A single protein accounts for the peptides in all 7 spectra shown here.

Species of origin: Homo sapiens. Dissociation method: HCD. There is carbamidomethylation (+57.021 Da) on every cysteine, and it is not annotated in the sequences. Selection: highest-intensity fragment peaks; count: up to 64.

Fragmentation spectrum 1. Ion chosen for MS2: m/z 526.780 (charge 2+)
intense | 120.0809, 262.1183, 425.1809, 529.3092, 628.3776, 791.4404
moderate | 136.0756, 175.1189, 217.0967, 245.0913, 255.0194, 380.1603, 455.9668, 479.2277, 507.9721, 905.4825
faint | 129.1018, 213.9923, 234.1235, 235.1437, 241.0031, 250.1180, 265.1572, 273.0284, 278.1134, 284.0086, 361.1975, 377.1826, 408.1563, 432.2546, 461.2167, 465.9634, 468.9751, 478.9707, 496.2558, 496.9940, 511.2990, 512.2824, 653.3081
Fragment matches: 175.1189 = y1; 432.2546 = y4; 529.3092 = y5; 265.1572 = y5^2; 628.3776 = y6; 791.4404 = y7; 905.4825 = y8; 262.1183 = b2; 425.1809 = b3; 511.2990 = y5-18; 512.2824 = y5-17; 245.0913 = b2-17; 408.1563 = b3-17; 234.1235 = a2; 250.1180 = internal NY-28; 278.1134 = internal NY; 377.1826 = internal NYV; 120.0809 = F immonium; 136.0756 = Y immonium
Best hit: FNYVPSGIR
ID confidence: almost certain, 99%
Competing matches: none in contention

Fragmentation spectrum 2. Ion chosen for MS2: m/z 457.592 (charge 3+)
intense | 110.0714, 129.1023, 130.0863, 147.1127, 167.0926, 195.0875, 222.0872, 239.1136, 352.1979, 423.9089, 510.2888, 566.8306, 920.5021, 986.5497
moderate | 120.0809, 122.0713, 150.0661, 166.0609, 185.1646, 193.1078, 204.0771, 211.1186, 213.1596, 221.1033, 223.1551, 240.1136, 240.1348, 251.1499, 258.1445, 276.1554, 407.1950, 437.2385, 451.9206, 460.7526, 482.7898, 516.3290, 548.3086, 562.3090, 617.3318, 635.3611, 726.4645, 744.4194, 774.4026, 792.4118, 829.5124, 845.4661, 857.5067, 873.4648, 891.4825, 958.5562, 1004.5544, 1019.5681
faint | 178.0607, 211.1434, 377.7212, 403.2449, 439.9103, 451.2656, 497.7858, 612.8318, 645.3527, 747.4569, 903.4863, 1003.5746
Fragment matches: 147.1127 = y1; 276.1554 = y2; 407.1950 = y3; 617.3318 = y5; 920.5021 = y7; 460.7526 = y7^2; 1019.5681 = y8; 510.2888 = y8^2; 566.8306 = y9^2; 635.3611 = y10^2; 423.9089 = y10^3; 239.1136 = b2; 352.1979 = b3; 451.2656 = b4; 377.7212 = b6^2; 482.7898 = b8^2; 548.3086 = b9^2; 612.8318 = b10^2; 129.1023 = y1-18; 130.0863 = y1-17; 258.1445 = y2-18; 221.1033 = b2-18; 211.1186 = a2; 451.9206 = p-17^3; 185.1646 = internal LV-28; 211.1434 = internal PL; 213.1596 = internal LV; 223.1551 = internal HL-28; 251.1499 = internal HL; 403.2449 = internal VFR; 516.3290 = internal LVFR; 110.0714 = H immonium; 120.0809 = F immonium
Best hit: THLVFRPLMEK
ID confidence: almost certain, 99%
Competing matches: none in contention

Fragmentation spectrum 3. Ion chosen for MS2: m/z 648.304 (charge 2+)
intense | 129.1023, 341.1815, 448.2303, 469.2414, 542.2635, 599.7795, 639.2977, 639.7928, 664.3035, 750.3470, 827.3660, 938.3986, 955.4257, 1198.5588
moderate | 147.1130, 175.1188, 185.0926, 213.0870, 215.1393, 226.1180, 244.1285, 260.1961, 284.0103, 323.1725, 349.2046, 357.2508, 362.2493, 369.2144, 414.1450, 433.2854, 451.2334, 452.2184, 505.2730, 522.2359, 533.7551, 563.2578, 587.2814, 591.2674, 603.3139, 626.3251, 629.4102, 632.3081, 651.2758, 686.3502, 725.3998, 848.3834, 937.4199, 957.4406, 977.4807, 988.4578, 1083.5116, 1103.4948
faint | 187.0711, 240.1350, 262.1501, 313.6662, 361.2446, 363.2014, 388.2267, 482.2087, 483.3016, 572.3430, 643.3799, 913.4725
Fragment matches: 175.1188 = y1; 262.1501 = y2; 448.2303 = y3; 563.2578 = y4; 664.3035 = y5; 827.3660 = y6; 955.4257 = y7; 1083.5116 = y8; 542.2635 = y8^2; 1198.5588 = y9; 599.7795 = y9^2; 213.0870 = b2; 341.1815 = b3; 469.2414 = b4; 632.3081 = b5; 848.3834 = b7; 937.4199 = y7-18; 938.3986 = y7-17; 533.7551 = y8-17^2; 591.2674 = y9-17^2; 323.1725 = b3-18; 451.2334 = b4-18; 452.2184 = b4-17; 185.0926 = a2; 639.2977 = p-18^2; 639.7928 = p-17^2; 244.1285 = internal DK
Best hit: PDKQYTDWSR
ID confidence: almost certain, 99%
Competing matches: none in contention

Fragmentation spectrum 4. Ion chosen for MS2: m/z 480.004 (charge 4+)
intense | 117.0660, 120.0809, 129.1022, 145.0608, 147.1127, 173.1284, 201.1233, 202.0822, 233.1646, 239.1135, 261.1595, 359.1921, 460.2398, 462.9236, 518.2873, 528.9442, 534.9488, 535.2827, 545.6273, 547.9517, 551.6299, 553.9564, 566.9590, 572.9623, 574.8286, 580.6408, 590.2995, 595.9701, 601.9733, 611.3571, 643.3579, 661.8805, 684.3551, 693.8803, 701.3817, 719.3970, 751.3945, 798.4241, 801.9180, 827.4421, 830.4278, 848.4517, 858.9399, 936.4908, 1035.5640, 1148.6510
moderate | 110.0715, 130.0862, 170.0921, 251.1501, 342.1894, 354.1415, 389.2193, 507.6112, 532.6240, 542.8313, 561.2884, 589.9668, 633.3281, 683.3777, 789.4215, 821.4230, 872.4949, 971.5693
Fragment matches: 147.1127 = y1; 633.3281 = y5; 789.4215 = y6; 936.4908 = y7; 1035.5640 = y8; 518.2873 = y8^2; 1148.6510 = y9; 574.8286 = y9^2; 643.3579 = y10^2; 693.8803 = y11^2; 462.9236 = y11^3; 751.3945 = y12^2; 801.9180 = y13^2; 534.9488 = y13^3; 830.4278 = y14^2; 553.9564 = y14^3; 858.9399 = y15^2; 572.9623 = y15^3; 601.9733 = y16^3; 201.1233 = b2; 821.4230 = b15^2; 547.9517 = b15^3; 129.1022 = y1-18; 130.0862 = y1-17; 359.1921 = y3-64; 872.4949 = y7-64; 460.2398 = y7-17^2; 971.5693 = y8-64; 542.8313 = y9-64^2; 611.3571 = y10-64^2; 661.8805 = y11-64^2; 719.3970 = y12-64^2; 173.1284 = a2; 117.0660 = internal SG-28; 145.0608 = internal SG; 202.0822 = internal SGG; 239.1135 = internal TH; 251.1501 = internal HL; 354.1415 = internal DTH; 110.0715 = H immonium; 120.0809 = F immonium; 535.2827 = y13^3 iso1
Best hit: ISGGTDTHLVFRPLM(ox)EK
ID confidence: almost certain, 99%
Competing matches: none in contention

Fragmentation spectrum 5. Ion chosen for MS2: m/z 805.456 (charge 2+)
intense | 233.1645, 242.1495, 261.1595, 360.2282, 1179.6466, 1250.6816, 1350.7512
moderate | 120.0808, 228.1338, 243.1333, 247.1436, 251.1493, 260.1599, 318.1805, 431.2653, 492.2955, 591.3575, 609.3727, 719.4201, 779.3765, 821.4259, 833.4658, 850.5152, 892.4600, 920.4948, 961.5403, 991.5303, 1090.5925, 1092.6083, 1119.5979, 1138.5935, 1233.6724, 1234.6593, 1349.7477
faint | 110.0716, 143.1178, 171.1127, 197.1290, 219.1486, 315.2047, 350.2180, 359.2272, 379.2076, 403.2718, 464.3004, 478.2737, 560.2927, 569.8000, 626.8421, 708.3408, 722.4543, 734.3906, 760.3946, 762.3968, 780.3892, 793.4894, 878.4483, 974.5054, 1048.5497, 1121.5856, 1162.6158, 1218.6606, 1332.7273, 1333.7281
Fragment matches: 260.1599 = y2; 359.2272 = y3; 609.3727 = y5; 722.4543 = y6; 793.4894 = y7; 850.5152 = y8; 1092.6083 = y10; 1179.6466 = y11; 1250.6816 = y12; 1349.7477 = y13; 261.1595 = b2; 360.2282 = b3; 431.2653 = b4; 760.3946 = b7; 1138.5935 = b11; 569.8000 = b11^2; 1350.7512 = b13; 242.1495 = y2-18; 243.1333 = y2-17; 961.5403 = y9-17; 1162.6158 = y11-17; 1121.5856 = b11-17; 1233.6724 = b12-18; 1234.6593 = b12-17; 1332.7273 = b13-18; 1333.7281 = b13-17; 233.1645 = a2; 403.2718 = a4; 143.1178 = internal VA-28; 171.1127 = internal VA; 219.1486 = internal FV-28; 228.1338 = internal VQ; 247.1436 = internal FV; 251.1493 = internal LH; 318.1805 = internal FVA; 350.2180 = internal HIV; 379.2076 = internal GALH; 478.2737 = internal HIVQ; 110.0716 = H immonium; 120.0808 = F immonium
Best hit: LFVASNQGALHIVQL
ID confidence: almost certain, 99%
Competing matches: none in contention

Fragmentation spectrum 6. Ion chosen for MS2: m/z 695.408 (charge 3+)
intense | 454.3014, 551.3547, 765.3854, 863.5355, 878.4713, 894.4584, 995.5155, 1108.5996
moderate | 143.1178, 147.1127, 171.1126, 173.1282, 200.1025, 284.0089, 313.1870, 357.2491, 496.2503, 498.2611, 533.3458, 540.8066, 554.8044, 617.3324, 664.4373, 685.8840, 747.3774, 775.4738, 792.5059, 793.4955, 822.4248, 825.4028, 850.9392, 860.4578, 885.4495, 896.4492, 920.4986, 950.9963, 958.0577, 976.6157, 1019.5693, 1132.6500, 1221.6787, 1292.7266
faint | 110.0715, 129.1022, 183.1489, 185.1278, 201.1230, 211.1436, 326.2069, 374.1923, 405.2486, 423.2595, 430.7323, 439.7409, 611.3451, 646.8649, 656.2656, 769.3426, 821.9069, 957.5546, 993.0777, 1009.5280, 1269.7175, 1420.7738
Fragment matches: 147.1127 = y1; 357.2491 = y3; 454.3014 = y4; 551.3547 = y5; 664.4373 = y6; 863.5355 = y8; 976.6157 = y9; 957.5546 = y17^2; 993.0777 = y18^2; 171.1126 = b2; 995.5155 = b9; 498.2611 = b9^2; 1108.5996 = b10; 554.8044 = b10^2; 1221.6787 = b11; 611.3451 = b11^2; 1292.7266 = b12; 646.8649 = b12^2; 1420.7738 = b13; 129.1022 = y1-18; 775.4738 = y7-17; 143.1178 = a2; 183.1489 = internal PL-28; 185.1278 = internal IA; 200.1025 = internal AQ; 211.1436 = internal PL; 313.1870 = internal IAQ; 405.2486 = internal LPPP; 958.0577 = y17^2 iso1
Best hit: VAVERPLDDIIAQLPPPIK
ID confidence: almost certain, 99%
Competing matches: none in contention

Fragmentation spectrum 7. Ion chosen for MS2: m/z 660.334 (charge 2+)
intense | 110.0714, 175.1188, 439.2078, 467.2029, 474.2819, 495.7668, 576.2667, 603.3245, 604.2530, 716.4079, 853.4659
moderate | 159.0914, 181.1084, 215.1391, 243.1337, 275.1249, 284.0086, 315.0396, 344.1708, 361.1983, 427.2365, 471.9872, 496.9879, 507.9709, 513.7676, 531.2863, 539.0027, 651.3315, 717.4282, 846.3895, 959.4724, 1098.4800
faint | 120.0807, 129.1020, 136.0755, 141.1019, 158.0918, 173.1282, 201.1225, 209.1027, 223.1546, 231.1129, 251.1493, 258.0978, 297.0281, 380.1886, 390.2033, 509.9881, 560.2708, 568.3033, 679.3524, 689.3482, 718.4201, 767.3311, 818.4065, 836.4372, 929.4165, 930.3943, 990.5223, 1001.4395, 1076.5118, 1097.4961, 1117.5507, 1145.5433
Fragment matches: 175.1188 = y1; 361.1983 = y2; 474.2819 = y3; 603.3245 = y4; 716.4079 = y5; 853.4659 = y6; 427.2365 = y6^2; 990.5223 = y7; 495.7668 = y7^2; 531.2863 = y8^2; 467.2029 = b4; 846.3895 = b7; 959.4724 = b8; 1145.5433 = b9; 158.0918 = y1-17; 344.1708 = y2-17; 836.4372 = y6-17; 231.1129 = a2; 439.2078 = a4; 1117.5507 = a9; 651.3315 = p-18^2; 181.1084 = internal AH-28; 209.1027 = internal AH; 215.1391 = internal LE-28; 223.1546 = internal HL-28; 243.1337 = internal LE; 251.1493 = internal HL; 275.1249 = internal HH; 110.0714 = H immonium; 120.0807 = F immonium; 159.0914 = W immonium
Best hit: (pyro)-QFAHHLELWR
ID confidence: almost certain, 99%
Competing matches: none in contention

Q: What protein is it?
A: U3 small nucleolar RNA-associated protein 4 homolog (UTP4, Q969X6).

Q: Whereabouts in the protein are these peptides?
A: FNYVPSGIR (12-20), ISGGTDTHLVFRPLMEK (301-317), THLVFRPLMEK (307-317), QFAHHLELWR (350-359), LFVASNQGALHIVQL (452-466), PDKQYTDWSR (556-565), VAVERPLDDIIAQLPPPIK (662-680).

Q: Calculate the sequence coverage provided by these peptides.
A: The protein has 686 residues and they cover 80 of them (12%).